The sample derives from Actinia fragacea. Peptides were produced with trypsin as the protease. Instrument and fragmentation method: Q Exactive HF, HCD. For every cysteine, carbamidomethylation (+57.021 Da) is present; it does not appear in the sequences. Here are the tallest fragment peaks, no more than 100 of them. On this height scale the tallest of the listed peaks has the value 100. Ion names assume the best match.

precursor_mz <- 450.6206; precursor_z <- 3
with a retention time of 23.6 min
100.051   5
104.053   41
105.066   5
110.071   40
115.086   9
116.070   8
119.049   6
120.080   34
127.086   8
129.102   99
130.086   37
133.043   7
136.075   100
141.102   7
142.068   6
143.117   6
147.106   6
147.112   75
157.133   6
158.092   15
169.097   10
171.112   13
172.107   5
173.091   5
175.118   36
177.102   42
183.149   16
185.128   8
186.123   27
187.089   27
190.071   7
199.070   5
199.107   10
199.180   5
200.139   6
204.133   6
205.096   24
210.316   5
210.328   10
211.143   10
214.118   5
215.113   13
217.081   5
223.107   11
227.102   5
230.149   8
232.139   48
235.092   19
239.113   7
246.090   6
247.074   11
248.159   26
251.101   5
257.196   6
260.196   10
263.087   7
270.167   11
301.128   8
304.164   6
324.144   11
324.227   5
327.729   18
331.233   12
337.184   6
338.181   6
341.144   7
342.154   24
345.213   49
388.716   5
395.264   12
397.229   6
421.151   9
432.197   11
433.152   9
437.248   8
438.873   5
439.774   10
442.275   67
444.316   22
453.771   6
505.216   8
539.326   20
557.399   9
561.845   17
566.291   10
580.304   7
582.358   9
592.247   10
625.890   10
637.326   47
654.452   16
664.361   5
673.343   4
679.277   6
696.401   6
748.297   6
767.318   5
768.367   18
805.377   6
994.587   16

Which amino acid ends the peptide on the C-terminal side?
Lysine, symbol K.

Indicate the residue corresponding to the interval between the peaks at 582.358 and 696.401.
The match is asparagine (N): gap 114.043, residue mass 114.043.

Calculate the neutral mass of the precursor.
Evaluating 3 × (m/z − 1.00728) gives 1348.840 Da.

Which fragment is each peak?
147.11 -> y1+ +K, 260.20 -> y2+ +I, 331.23 -> y3+ +A, 444.32 -> y4+ +I, 557.40 -> y5+ +L, 654.45 -> y6+ +P, 327.73 -> y6++, 994.59 -> y9+ +PEN, 561.85 -> y10++ +K, 625.89 -> y11++ +K, 582.36 -> b5+, 696.40 -> b6+ +N, 397.23 -> b7++ +P, 453.77 -> b8++ +L, 129.10 -> y1-H2O+, 130.09 -> y1-NH3+, 211.14 -> b2-NH3+, 388.72 -> b7-NH3++

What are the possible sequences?
VKKPENPLIAIK 99%

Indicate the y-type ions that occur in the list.
y1, y2, y3, y4, y5, y6, y9, y10 and y11.